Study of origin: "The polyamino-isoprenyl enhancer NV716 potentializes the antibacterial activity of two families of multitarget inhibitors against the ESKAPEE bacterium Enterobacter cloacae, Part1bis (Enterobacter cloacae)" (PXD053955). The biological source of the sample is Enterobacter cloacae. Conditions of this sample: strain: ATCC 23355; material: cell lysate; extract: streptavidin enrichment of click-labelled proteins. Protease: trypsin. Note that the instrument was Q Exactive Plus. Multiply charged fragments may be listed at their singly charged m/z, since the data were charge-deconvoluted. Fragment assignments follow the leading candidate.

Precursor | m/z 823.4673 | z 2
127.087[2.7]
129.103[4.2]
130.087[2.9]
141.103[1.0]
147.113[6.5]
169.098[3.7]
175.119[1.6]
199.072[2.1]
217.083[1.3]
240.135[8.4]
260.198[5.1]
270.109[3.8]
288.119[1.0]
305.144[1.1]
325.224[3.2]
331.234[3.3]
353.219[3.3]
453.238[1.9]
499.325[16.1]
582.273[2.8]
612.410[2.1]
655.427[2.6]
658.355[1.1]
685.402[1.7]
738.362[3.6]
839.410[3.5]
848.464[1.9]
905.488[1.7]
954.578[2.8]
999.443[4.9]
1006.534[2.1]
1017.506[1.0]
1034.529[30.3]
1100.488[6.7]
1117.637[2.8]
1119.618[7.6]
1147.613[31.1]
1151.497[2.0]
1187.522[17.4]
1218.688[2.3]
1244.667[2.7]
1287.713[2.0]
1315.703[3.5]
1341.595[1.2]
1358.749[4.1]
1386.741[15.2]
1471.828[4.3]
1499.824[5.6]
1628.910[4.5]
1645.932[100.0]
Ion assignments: 147.113 [y1 +K], 260.198 [y2 +I], 331.234 [y3 +A], 499.325 [y5 +PA], 612.410 [y6 +I], 685.402 [b7], 848.464 [b8 +Y], 905.488 [b9 +G], 1034.529 [b10 +E], 1147.613 [b11 +I], 1244.667 [b12 +P], 1315.703 [b13 +A], 658.355 [b13^2], 1386.741 [b14 +A], 1499.824 [b15 +I], 129.103 [y1-H2O], 130.087 [y1-NH3], 1471.828 [y15-H2O], 1017.506 [b10-NH3], 1006.534 [a10], 1119.618 [a11], 1287.713 [a13], 1358.749 [a14], 1645.932 [precursor], 141.103 [int. PA-CO], 169.098 [int. PA], 240.135 [int. PAA], 353.219 [int. IPAA]
Sequence: RLSGGLTYGEIPAAIK
Estimated confidence: 0.99
Runners-up: none close
Formula: C74H124N20O22
Mass error: +0.1 ppm
Measured neutral mass: 1644.920 Da
Order taken from the database: R1-T7